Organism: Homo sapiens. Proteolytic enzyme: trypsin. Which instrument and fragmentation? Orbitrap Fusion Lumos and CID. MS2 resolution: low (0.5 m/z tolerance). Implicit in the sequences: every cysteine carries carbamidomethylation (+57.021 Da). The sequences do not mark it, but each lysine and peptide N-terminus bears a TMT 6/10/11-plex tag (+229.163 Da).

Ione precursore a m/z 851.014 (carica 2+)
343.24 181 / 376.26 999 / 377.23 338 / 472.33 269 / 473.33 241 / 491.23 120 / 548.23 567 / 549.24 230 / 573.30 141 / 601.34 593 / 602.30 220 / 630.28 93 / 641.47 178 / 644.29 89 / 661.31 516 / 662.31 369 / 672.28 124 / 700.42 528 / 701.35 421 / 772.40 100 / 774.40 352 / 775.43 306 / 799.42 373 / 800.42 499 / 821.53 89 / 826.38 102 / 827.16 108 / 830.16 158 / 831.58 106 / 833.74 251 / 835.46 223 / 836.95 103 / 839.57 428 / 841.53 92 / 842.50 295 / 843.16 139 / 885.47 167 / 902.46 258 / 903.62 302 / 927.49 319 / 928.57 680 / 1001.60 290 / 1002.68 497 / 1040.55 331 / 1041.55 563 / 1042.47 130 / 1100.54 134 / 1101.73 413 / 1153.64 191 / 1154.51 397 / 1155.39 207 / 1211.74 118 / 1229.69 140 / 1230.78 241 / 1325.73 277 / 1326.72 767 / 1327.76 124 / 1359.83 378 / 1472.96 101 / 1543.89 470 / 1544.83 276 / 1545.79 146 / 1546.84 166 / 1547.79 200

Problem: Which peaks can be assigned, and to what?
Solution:
376.26: y1 +K
491.23: y2 +D
548.23: y3 +G
661.31: y4 +L
774.40: y5 +I
902.46: y6 +Q
1001.60: y7 +V
1100.54: y8 +V
1229.69: y9 +E
343.24: b1 +L
472.33: b2 +E
601.34: b3 +E
700.42: b4 +V
799.42: b5 +V
927.49: b6 +Q
1040.55: b7 +I
1153.64: b8 +L
1325.73: b10 +GD
644.29: y4-NH3
885.47: y6-NH3
1211.74: y9-H2O
573.30: a3
672.28: a4
377.23: y1 iso1
549.24: y3 iso1
602.30: b3 iso1

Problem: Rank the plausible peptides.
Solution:
#1 LEEVVQILGDK - 0.99

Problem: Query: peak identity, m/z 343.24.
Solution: The signal at m/z 343.24 is annotated b1: the first residue (L), charge 1+.

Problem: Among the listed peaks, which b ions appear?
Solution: b1, b2, b3, b4, b5, b6, b7, b8 and b10.

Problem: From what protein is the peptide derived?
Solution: Inosine triphosphate pyrophosphatase (ITPA, Q9BY32), residues 20 to 30.